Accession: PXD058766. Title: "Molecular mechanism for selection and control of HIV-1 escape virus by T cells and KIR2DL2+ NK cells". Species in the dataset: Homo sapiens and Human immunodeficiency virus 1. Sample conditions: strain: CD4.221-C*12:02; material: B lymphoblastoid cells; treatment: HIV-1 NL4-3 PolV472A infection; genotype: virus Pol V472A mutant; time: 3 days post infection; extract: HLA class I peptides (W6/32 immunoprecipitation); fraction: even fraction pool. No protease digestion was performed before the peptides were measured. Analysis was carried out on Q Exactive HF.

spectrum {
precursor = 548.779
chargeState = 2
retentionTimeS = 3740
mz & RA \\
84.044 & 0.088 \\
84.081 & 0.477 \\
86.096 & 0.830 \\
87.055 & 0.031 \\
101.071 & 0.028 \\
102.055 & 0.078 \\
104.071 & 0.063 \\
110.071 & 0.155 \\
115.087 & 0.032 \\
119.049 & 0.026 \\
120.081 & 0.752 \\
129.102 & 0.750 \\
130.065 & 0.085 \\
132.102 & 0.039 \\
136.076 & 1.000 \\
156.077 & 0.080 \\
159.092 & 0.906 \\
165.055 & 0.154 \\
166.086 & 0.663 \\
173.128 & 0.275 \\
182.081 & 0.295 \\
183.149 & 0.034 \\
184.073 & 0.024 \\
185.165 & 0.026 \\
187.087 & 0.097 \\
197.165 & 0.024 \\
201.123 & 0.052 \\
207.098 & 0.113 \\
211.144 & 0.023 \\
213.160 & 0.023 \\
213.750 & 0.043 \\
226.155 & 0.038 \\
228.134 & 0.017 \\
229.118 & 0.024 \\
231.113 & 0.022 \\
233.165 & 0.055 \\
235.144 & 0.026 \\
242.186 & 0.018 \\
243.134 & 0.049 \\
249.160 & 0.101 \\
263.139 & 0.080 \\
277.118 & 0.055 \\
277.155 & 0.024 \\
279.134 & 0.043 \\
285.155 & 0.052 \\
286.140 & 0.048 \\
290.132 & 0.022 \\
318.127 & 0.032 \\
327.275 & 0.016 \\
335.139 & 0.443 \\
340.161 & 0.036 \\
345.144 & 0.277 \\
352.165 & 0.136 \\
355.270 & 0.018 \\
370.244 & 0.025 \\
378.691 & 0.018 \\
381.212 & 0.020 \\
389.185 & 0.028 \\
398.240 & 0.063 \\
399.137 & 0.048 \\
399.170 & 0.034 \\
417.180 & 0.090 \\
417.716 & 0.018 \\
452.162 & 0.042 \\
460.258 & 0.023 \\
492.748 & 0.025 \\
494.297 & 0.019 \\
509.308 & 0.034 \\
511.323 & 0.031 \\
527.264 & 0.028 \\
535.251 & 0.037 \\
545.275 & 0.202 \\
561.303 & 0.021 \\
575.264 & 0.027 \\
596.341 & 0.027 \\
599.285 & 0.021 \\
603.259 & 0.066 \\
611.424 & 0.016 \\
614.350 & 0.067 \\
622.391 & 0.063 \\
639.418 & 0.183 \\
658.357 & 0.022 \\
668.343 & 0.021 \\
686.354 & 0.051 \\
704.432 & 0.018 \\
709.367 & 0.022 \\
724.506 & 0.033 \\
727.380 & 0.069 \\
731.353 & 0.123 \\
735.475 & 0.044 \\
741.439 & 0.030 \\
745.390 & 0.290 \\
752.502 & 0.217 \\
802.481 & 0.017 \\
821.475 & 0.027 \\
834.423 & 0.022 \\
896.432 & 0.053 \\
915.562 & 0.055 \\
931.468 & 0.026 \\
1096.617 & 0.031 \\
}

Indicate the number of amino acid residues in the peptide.
Residue count: 9.

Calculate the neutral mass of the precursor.
1095.543 Da, the result of (m/z minus 1.00728) times 2.

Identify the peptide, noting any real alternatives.
SIKPSTMWF
How sure: 95%

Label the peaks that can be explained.
166.086 -> y1 +F | 352.165 -> y2 +W | 896.432 -> y7 | 201.123 -> b2 +SI | 614.350 -> b6 | 745.390 -> b7 +M | 931.468 -> b8 +W | 596.341 -> b6-H2O | 727.380 -> b7-H2O | 173.128 -> a2 | 286.140 -> int PST | 417.180 -> int PSTM | 603.259 -> int PSTMW | 84.081 -> Imm-K-NH3 | 86.096 -> Imm-L/I | 120.081 -> Imm-F | 159.092 -> Imm-W
Likely also present: KIIGNLLYY, 2+, precursor 548.82. Ions: 182.081 -> y1 | 242.186 -> b2 | 345.144 -> y2 | 355.270 -> b3 | 639.418 -> b6 | 752.502 -> b7 | 915.562 -> b8